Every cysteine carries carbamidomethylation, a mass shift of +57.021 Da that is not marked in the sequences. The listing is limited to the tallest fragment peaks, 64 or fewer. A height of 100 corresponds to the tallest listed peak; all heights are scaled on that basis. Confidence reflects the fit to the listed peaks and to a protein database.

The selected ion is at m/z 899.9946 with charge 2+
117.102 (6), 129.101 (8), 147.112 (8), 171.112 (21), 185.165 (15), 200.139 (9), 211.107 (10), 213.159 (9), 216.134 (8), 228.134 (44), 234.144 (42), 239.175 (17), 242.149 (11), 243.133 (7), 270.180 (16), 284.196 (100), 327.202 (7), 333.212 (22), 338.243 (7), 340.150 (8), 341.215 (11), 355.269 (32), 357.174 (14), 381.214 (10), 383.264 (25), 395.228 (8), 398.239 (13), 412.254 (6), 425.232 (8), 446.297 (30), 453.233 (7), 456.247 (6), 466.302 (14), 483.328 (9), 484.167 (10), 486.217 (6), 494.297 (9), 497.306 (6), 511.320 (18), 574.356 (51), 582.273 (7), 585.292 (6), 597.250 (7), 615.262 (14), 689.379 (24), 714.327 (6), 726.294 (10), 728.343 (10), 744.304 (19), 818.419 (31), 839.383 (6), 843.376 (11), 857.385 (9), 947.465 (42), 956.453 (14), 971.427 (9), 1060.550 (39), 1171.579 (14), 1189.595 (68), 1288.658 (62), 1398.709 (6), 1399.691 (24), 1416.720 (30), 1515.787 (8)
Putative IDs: {"LGLVQVELEEDGALVSK": "almost certain"}
PTMs: none | Monoisotopic mass: 1797.9724 Da | Mass error: +1.3 ppm | Intensity explained: 78% | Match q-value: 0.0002 | Measured neutral mass: 1797.975 Da | Residues whose order the peaks leave open: L1-G2, G12-A13
Peak labels:
117.102 6 n/a
129.101 8 y(1)-H2O
147.112 8 y(1)
171.112 21 b(2)
185.165 15 int(LV-CO)
200.139 9 int(VQ-CO)
211.107 10 n/a
213.159 9 int(LV)
216.134 8 y(2)-H2O
228.134 44 int(VQ)
234.144 42 y(2)
239.175 17 n/a
242.149 11 int(GAL)
243.133 7 int(EL)
270.180 16 int(GLV)
284.196 100 b(3)
327.202 7 int(VQV)
333.212 22 y(3)
338.243 7 n/a
340.150 8 n/a
341.215 11 int(LVQ)
355.269 32 a(4)
357.174 14 int(QVE)
381.214 10 n/a
383.264 25 b(4)
395.228 8 n/a
398.239 13 int(GLVQ)
412.254 6 n/a
425.232 8 n/a
446.297 30 y(4)
453.233 7 n/a
456.247 6 int(VQVE)
466.302 14 n/a
483.328 9 a(5)
484.167 10 n/a
486.217 6 n/a
494.297 9 b(5)-NH3
497.306 6 n/a
511.320 18 b(5)
574.356 51 y(6)
582.273 7 n/a
585.292 6 n/a
597.250 7 n/a
615.262 14 n/a
689.379 24 y(7)
714.327 6 n/a
726.294 10 n/a
728.343 10 n/a
744.304 19 n/a
818.419 31 y(8)
839.383 6 n/a
843.376 11 n/a
857.385 9 n/a
947.465 42 y(9)
956.453 14 n/a
971.427 9 n/a
1060.550 39 y(10)
1171.579 14 y(11)-H2O
1189.595 68 y(11)
1288.658 62 y(12)
1398.709 6 y(13)-H2O
1399.691 24 y(13)-NH3
1416.720 30 y(13)
1515.787 8 y(14)

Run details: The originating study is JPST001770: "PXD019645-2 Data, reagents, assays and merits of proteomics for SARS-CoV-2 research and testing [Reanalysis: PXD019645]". Protein digestion was performed with trypsin. The spectra were recorded on Orbitrap Fusion Lumos.